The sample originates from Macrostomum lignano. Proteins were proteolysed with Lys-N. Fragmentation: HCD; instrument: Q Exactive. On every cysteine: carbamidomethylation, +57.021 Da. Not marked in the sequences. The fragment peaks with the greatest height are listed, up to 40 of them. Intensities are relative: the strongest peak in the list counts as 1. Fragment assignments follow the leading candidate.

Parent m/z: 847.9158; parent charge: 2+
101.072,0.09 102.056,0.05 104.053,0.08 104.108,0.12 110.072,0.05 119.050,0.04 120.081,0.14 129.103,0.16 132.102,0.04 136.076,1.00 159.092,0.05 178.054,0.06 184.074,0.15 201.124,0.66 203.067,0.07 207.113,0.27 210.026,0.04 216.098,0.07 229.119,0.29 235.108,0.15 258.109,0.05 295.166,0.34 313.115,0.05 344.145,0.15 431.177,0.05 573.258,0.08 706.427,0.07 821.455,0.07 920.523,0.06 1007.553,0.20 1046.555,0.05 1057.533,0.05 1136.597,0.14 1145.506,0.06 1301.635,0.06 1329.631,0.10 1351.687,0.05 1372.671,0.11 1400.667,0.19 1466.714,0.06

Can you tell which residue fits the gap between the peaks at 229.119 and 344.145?
The spacing comes out at 115.026. That corresponds to aspartate (D), residue mass 115.027.

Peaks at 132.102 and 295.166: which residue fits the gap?
Gap 163.064: tyrosine (Y), residue mass 163.063.

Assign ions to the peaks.
y1	132.102
y2	295.166
y6	706.427
y7	821.455
y8	920.523
y9	1007.553
y10	1136.597
y12	1351.687
y13	1466.714
b2	229.119
b3	344.145
b4	431.177
b10	1145.506
b10^2	573.258
b12	1329.631
b13	1400.667
a2	201.124
a12	1301.635
a13	1372.671
int. DS	203.067
int. AY-CO	207.113
int. SQ	216.098
int. AY	235.108
int. QE	258.109
immonium Q	101.072
immonium E	102.056
immonium Y	136.076

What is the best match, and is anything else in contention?
DIDSQESVDRLAAYL
P(correct): 0.99

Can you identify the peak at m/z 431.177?
What appears at m/z 431.177 is b4, namely the first 4 residues (DIDS), charge 1+.

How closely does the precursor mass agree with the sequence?
From the calculated m/z, 847.9152, an error of +0.7 ppm follows.